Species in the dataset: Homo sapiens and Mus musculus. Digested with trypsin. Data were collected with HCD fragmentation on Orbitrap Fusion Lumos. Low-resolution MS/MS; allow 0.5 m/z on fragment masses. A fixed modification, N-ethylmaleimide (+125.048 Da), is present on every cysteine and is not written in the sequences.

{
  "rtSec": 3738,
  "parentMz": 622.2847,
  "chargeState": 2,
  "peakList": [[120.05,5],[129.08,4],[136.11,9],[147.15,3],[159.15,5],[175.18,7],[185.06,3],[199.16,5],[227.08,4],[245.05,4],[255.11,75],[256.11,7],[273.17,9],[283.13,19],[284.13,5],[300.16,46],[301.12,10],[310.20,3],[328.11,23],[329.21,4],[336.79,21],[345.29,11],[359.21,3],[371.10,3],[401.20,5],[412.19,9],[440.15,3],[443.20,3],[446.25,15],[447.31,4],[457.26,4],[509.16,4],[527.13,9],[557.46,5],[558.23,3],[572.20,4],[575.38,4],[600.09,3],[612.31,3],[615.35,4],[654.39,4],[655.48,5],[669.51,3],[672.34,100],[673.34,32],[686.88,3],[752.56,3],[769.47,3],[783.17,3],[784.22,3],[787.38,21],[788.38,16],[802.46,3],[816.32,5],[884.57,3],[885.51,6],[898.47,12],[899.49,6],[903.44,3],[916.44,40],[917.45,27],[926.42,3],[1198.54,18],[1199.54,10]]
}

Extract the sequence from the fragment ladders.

The precursor is at m/z 622.2847, its charge is 2+, and its neutral mass is 1242.555 Da.

y series (read from the C-terminus; start 19.018, water plus a proton):
y1 175.18: +156.16 = R
y3 345.29: +170.11 = perhaps A + V, or G + L/I (order unknown)
y4 446.25: +100.96 = T
y5 575.38: +129.13 = E
y6 672.34: +96.96 = P
y7 787.38: +115.04 = D
y8 916.44: +129.06 = E
The gap from the last y ion to the whole peptide (MH+) is 327.12, which corresponds to perhaps C(+125.05) + V (order unknown)

b fragments, read from the N-terminus, starting with one proton (1.007):
b2 328.11: +327.10 = perhaps C(+125.05) + V (order unknown)
b3 457.26: +129.15 = E
b4 572.20: +114.94 = D

These steps get as far as <gap 327.10>EDPET<gap 170.11>R, leaving the gaps open.

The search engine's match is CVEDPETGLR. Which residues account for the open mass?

- C[Nethylmaleimide]V: calculated 327.125, observed 327.10
- GL: calculated 170.106, observed 170.11
Peptide mass: 1242.555 Da (calculated).

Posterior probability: 0.99
Identified fragments: 175.18 -> y1+, 300.16 -> a2+, 310.20 -> b2-H2O+, 328.11 -> b2+, 336.79 -> y6++, 345.29 -> y3+, 440.15 -> b3-NH3+, 446.25 -> y4+, 447.31 -> y4+ isotope, 457.26 -> b3+, 572.20 -> b4+, 575.38 -> y5+, 654.39 -> y6-H2O+, 672.34 -> y6+, 673.34 -> y6+ isotope, 769.47 -> y7-H2O+, 787.38 -> y7+, 898.47 -> y8-H2O+, 916.44 -> y8+, 917.45 -> y8+ isotope